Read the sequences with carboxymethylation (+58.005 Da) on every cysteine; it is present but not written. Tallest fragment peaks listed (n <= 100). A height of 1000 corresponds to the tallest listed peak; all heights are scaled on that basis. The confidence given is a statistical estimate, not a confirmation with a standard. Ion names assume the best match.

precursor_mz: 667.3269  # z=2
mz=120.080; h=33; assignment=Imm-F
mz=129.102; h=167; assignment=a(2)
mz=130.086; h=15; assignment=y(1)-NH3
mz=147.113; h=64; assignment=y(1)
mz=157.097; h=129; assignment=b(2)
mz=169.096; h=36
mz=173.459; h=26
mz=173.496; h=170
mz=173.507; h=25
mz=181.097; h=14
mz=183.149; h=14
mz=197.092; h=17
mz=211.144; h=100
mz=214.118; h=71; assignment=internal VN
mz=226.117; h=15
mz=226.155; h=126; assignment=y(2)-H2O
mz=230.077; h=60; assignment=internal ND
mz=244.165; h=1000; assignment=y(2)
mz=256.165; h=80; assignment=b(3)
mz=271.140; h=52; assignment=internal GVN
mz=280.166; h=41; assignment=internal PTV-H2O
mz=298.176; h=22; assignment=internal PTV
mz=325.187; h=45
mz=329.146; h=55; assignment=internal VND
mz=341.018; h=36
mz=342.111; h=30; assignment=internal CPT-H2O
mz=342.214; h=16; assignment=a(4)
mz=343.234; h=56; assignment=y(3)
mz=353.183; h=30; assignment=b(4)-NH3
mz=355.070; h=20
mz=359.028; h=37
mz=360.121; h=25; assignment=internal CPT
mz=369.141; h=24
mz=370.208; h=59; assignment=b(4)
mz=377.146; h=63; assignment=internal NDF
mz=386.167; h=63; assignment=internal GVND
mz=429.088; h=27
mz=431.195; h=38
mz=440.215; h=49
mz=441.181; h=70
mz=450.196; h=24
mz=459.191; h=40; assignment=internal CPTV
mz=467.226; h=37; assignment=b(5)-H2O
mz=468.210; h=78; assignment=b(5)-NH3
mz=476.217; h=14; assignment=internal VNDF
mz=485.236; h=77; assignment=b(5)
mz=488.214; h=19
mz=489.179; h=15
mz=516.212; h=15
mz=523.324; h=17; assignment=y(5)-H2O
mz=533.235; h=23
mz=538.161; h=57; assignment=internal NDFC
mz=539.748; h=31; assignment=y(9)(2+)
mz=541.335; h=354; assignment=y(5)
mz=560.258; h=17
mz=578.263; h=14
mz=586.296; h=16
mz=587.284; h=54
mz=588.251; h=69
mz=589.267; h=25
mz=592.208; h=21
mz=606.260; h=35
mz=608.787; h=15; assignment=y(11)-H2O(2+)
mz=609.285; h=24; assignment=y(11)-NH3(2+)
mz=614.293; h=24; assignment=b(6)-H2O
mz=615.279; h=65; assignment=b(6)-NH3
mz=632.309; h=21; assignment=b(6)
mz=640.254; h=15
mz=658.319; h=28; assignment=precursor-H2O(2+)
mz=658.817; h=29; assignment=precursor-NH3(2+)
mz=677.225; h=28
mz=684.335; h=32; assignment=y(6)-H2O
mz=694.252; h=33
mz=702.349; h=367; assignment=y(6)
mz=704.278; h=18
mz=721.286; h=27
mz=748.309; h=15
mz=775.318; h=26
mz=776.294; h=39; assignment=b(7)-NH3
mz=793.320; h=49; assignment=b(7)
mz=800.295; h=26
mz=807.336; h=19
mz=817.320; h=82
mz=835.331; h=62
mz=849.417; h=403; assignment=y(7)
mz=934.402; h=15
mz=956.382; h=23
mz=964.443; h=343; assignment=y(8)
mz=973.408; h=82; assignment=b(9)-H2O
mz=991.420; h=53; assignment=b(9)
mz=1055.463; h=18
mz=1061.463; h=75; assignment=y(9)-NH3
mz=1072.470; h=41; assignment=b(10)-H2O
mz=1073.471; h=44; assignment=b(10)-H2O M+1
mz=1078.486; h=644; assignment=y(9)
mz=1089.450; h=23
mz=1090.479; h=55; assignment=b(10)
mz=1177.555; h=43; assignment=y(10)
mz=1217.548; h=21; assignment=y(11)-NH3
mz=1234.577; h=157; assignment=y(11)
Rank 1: VGVNDFCPTVPK
Assignment confidence: confident
Not ruled out: none
Modified residues: only the fixed ones
Calculated monoisotopic mass: 1332.6384 Da
Share of listed intensity explained: 79%
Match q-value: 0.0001
From protein: Asporin (ASPN, A0A8D1VZA0)
Residues: 317-328
Organism: Sus scrofa
Observed mass: 1332.639 Da
Stretches of unproven order: P8-T9

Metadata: The sample originates from Sus scrofa. Experimental condition: material: small intestinal submucosa; treatment: decellularized (commercial). The protease here was trypsin. The experiment used Orbitrap Fusion as its mass spectrometer.